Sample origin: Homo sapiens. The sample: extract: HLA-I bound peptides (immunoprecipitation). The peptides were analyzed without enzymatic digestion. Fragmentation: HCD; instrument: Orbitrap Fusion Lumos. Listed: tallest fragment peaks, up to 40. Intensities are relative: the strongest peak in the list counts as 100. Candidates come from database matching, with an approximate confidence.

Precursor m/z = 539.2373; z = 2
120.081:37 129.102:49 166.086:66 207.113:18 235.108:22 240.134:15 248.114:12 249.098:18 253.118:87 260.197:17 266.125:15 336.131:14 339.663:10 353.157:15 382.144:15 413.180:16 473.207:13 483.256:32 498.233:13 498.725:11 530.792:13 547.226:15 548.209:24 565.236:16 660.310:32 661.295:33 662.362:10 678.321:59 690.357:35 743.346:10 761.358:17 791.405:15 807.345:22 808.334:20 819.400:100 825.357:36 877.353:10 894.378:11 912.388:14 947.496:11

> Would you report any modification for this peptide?
Yes, specifically oxidation on M7.

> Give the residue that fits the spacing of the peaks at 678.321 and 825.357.
Taking the difference yields 147.036, in agreement with methionine (M) with oxidation, residue mass 147.035.

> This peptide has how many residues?
Residues: 9.

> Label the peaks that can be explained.
120.081 immonium F | 166.086 y1 | 235.108 y2-H2O | 248.114 b2-H2O | 249.098 b2-NH3 | 253.118 y2 | 266.125 b2 | 336.131 b3-NH3 | 339.663 b6 2+ | 353.157 b3 | 382.144 y3-H2O | 413.180 b7 2+ | 473.207 int. PDLM(ox) | 547.226 b5-H2O | 548.209 b5-NH3 | 565.236 b5 | 660.310 b6-H2O | 661.295 b6-NH3 | 678.321 b6 | 761.358 b7-CH4SO | 807.345 b7-H2O | 808.334 b7-NH3 | 825.357 b7 | 894.378 b8-H2O | 912.388 b8

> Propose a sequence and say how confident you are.
QHSPDLM(ox)SF
Confidence: 0.99

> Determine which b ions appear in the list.
b2, b3, b5, b6, b7 and b8.

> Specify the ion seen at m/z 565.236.
m/z 565.236 is assigned as b5, that is, the first 5 residues (QHSPD), charge 1+.